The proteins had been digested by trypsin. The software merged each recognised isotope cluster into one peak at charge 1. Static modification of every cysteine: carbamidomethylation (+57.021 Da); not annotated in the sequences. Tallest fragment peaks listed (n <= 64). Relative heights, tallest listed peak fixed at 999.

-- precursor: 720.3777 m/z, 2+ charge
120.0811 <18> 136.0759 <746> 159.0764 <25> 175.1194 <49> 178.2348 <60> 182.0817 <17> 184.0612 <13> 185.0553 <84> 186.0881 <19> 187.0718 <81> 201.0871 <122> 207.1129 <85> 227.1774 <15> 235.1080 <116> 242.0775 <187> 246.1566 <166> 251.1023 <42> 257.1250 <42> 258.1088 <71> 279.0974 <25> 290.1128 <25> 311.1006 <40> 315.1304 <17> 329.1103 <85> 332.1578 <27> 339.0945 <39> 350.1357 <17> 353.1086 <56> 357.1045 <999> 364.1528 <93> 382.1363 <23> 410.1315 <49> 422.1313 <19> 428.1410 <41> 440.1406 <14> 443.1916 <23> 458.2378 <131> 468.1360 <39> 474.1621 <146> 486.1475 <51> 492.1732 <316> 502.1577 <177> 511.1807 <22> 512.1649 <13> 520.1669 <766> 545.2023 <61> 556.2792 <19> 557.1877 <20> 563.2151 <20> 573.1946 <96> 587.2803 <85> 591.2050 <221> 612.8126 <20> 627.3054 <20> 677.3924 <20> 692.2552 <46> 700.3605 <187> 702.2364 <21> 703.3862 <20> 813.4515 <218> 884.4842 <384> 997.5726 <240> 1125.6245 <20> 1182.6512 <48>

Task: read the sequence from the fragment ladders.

At charge 2+, a precursor m/z of 720.3777 gives a neutral mass of 1438.741 Da.

From a start of water plus a proton (19.018), the y ions read from the C-terminal end:
y1 175.1194: +156.1016 = R
y2 246.1566: +71.0372 = A
y4 458.2378: +212.0812 = possibly D + P (order not shown)
y5 587.2803: +129.0425 = E
y6 700.3605: +113.0802 = L/I
y7 813.4515: +113.0910 = L/I
y8 884.4842: +71.0327 = A
y9 997.5726: +113.0884 = L/I
y10 1125.6245: +128.0519 = Q
y11 1182.6512: +57.0267 = G
What is left from the last y ion to MH+: 257.10 = possibly A + W, or C(+57.02) + P, or E + Q (order not shown)

From the N-terminus, the b series, with one proton (1.007) as its origin:
b(n) 187.0718: +186.0645 = possibly W, or A + D, or E + G (order not shown)
b(n) 258.1088: +71.0370 = A
b(n) 315.1304: +57.0216 = G
b(n) 443.1916: +128.0612 = Q
b(n) 556.2792: +113.0876 = L/I
b(n) 627.3054: +71.0262 = A

Putting the steps together: [gap 186.0645]AGQLALLE[gap 212.0812]AR. This is not a full sequence. Mass does not tell L from I, so L stands for either.

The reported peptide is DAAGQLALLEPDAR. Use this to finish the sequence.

186.0645: DA, 186.064 by calculation
212.0812: PD, 212.080 by calculation
Peptide mass: 1438.742 Da (calculated).

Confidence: secure, 99%
Matched peaks:
a2: 159.08
y1: 175.12
b2: 187.07
y2: 246.16
int AGQ: 257.13
b3: 258.11
b4: 315.13
b5: 443.19
y4: 458.24
b6: 556.28
y5: 587.28
b7: 627.31
y6: 700.36
y7: 813.45
y8: 884.48
y9: 997.57
y10: 1125.62
y11: 1182.65